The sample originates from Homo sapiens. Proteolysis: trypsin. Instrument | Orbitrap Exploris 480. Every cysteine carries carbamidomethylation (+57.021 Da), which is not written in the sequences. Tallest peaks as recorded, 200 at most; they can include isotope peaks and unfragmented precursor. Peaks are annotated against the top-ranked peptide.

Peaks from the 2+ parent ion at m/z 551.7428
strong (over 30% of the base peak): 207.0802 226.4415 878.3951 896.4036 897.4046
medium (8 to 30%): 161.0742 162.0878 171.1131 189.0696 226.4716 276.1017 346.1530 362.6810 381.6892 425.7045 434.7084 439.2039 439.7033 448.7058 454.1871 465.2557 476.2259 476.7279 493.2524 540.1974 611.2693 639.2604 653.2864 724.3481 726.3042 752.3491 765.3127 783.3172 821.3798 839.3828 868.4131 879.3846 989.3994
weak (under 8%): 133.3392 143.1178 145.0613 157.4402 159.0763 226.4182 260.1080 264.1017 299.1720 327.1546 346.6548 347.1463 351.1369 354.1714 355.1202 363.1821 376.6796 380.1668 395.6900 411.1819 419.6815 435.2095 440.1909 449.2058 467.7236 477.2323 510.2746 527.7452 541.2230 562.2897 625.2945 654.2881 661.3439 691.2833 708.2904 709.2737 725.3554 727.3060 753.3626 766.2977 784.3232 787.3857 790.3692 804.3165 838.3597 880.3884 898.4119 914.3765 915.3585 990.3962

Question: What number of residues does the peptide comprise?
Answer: 11 residues long.

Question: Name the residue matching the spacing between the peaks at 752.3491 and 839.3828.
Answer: A gap of 87.0337 fits serine (S), residue mass 87.0320.

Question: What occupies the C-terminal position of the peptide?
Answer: Glycine, written G.

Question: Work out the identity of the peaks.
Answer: y2+ +MG (207.08), y3+ +G (264.10), y4+ +S (351.14), y8+ (804.32), y10+ +GQ (989.40), b2+ +IG (171.11), b3+ +Q (299.17), b5+ +GH (493.25), b6+ +C (653.29), b7+ +V (752.35), b7++ (376.68), b8+ +S (839.38), b9+ +G (896.40), b9++ (448.71), y2-H2O+ (189.07), b5-NH3+ (476.23), b8-H2O+ (821.38), b9-H2O+ (878.40), b9-NH3+ (879.38), b9-NH3++ (440.19), a2+ (143.12), a5+ (465.26), a9+ (868.41), SG internal (145.06), CV internal (260.11), SGM internal (276.10), GHC internal (355.12), GQGH internal (380.17), GHCV internal (454.19), b9++ isotope (449.21), b5-NH3+ isotope (477.23), b6+ isotope (654.29), b9-NH3+ isotope (880.39), b9+ isotope (897.40), b9+ 2nd isotope (898.41), y10+ isotope (990.40)

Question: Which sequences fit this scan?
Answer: IGQGHCVSGMG
Probability correct: 99%